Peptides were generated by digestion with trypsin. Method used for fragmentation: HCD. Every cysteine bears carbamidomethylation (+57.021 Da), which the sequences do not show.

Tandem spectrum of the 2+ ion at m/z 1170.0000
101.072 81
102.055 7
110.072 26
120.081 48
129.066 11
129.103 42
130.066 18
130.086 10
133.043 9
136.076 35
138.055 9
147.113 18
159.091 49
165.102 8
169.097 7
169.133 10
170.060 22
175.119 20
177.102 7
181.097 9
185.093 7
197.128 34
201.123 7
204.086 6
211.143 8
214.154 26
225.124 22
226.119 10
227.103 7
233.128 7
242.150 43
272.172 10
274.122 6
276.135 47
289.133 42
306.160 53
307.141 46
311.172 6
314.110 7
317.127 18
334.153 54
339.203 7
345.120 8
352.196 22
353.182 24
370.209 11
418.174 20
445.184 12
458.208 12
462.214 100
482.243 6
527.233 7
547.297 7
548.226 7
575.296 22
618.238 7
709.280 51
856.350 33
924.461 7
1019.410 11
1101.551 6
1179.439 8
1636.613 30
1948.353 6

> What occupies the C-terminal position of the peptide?
K = lysine.

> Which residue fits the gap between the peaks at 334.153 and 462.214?
The separation is 128.061, consistent with glutamine (Q) at residue mass 128.059.

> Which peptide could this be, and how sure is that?
WFQLQPSCLCYFGSEECK
Assignment confidence: 99%

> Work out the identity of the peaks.
462.214 -> b3, 101.072 -> imm. Q, 334.153 -> b2, 306.160 -> a2, 709.280 -> y6, 159.091 -> imm. W, 120.081 -> imm. F, 276.135 -> FQ internal, 307.141 -> y2, 242.150 -> QL internal, 289.133 -> y2-H2O, 129.103 -> y1-H2O, 136.076 -> imm. Y, 856.350 -> y7, 214.154 -> QL-CO internal, 575.296 -> b4, 418.174 -> y3-H2O, 147.113 -> y1, 458.208 -> PSCL internal, 445.184 -> b3-NH3, 370.209 -> QLQ internal, 1019.410 -> y8, 130.086 -> y1-NH3, 226.119 -> QP internal, 133.043 -> imm. C(cam), 1179.439 -> y9, 345.120 -> PSC internal, 547.297 -> a4, 102.055 -> imm. E, 618.238 -> PSCLC internal, 339.203 -> LQP internal, 185.093 -> PS internal, 274.122 -> CL internal